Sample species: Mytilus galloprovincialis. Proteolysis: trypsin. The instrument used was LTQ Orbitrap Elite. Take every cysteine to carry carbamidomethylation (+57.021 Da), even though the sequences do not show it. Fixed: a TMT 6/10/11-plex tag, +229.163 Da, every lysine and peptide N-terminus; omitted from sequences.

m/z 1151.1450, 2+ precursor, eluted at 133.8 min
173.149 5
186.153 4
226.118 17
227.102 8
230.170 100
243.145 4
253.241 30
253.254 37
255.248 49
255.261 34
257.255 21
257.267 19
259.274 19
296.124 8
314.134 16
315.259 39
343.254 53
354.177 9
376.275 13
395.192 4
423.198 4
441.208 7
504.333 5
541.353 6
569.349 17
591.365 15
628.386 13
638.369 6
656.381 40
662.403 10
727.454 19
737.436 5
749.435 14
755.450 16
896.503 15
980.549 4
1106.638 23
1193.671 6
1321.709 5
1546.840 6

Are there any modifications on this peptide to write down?
No, there is none to report.

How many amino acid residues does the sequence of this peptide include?
Residues: 17.

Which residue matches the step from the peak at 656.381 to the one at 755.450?
Gap of 99.069 observed, consistent with residue mass 99.068 for valine (V).

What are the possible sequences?
LPESVPQQSPLFSASQK
P(correct): 0.99

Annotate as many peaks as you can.
int. PQ 226.118
int. PE 227.102
tag ion 230.170
int. PES-H2O 296.124
int. PES 314.134
a1+ 315.259
b1+ 343.254
int. PQQ 354.177
y1+ 376.275
int. PQQS 441.208
y2+ 504.333
a3+ 541.353
b3+ 569.349
y3+ 591.365
a4+ 628.386
b4-H2O+ 638.369
b4+ 656.381
y4+ 662.403
a5+ 727.454
b5-H2O+ 737.436
y5+ 749.435
b5+ 755.450
y6+ 896.503
y8+ 1106.638
y9+ 1193.671
y12+ 1546.840